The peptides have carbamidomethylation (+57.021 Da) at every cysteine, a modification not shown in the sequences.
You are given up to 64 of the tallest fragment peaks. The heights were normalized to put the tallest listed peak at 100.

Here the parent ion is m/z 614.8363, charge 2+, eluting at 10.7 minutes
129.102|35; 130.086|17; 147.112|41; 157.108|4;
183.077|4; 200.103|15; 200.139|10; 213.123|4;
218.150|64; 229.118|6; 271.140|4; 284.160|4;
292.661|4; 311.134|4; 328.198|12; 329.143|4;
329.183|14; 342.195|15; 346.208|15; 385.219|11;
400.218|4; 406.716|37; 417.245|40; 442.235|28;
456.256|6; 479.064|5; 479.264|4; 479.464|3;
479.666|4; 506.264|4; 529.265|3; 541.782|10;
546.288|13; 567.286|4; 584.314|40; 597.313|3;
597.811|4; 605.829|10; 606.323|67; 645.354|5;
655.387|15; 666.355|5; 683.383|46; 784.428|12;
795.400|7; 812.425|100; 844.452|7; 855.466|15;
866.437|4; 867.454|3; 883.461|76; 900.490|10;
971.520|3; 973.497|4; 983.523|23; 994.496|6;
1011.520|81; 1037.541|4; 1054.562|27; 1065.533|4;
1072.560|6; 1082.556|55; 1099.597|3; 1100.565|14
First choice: GLERQVEELR (prob. 0.95)
Molecular formula: C51H89N17O18; Backbone bonds with an ion: 4 of 9; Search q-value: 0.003; Taxon: Homo sapiens; Neutral mass: 1227.658 Da; Order not fixed by the main ion series: G1-R4, E8-R10
Annotated peaks: 157.108 -> y1-H2O, 292.661 -> b5^2, 342.195 -> b6^2, 400.218 -> y3-NH3, 406.716 -> b7^2, 417.245 -> y3, 456.256 -> b4, 529.265 -> y4-NH3, 546.288 -> y4, 567.286 -> b5-NH3, 584.314 -> b5, 605.829 -> parent-H2O^2, 606.323 -> parent-NH3^2, 645.354 -> y5, 655.387 -> a6, 666.355 -> b6-NH3, 683.383 -> b6, 784.428 -> a7, 795.400 -> b7-NH3, 812.425 -> b7

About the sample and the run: The biological source of the sample is Homo sapiens. Conditions of this sample: strain: IM-9; material: cells; genotype: overexpression of HA-PTTG1; treatment: anti-HA immunoprecipitation (bait HA-PTTG1); extract: anti-HA agarose immunoprecipitate, SDS-PAGE gel bands. The digestion used trypsin. MS/MS on LTQ Orbitrap, fragmentation by HCD.